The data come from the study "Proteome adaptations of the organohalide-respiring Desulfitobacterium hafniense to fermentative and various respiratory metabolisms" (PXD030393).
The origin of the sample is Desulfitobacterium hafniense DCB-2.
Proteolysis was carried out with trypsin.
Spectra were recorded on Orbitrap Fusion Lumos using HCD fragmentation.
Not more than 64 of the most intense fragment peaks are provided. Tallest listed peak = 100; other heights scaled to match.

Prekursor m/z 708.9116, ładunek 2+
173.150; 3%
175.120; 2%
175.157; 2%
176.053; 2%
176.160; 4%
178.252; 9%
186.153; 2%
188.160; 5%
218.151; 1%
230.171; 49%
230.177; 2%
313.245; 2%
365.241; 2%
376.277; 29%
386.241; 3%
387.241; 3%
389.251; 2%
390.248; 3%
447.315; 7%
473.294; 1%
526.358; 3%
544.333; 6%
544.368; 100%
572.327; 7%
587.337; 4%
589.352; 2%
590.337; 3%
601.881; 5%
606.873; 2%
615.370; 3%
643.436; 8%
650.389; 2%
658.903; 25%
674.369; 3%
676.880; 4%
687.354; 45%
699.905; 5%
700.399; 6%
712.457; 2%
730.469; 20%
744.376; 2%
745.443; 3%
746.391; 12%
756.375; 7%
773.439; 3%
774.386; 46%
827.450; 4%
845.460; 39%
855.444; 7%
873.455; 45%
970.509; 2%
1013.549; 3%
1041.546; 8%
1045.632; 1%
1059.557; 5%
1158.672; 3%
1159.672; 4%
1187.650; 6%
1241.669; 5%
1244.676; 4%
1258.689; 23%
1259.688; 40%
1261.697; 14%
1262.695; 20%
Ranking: {"[TMT6plex]-NK[Succinyl]DSVPAK[TMT6plex]": "fairly high, 90%"}
From protein: Large ribosomal subunit protein uL2 (rplB, B8G1W9)
Residues: 70-77
Observed mass: 1415.809 Da
Order taken from the database: N1-K2
Fragment annotation: y3 544.368; tag ion 230.171; b4 774.386; b5 873.455; b3 687.354; a5 845.460; y1 376.277; y5 730.469; a4 746.391; y4 643.436; b7 1041.546; b5-H2O 855.444; b2 572.327; b4-H2O 756.375; y2 447.315; a2 544.333; precursor-NH3^2 700.399; precursor-H2O^2 699.905; a7 1013.549; y3-H2O 526.358; b6 970.509; y5-H2O 712.457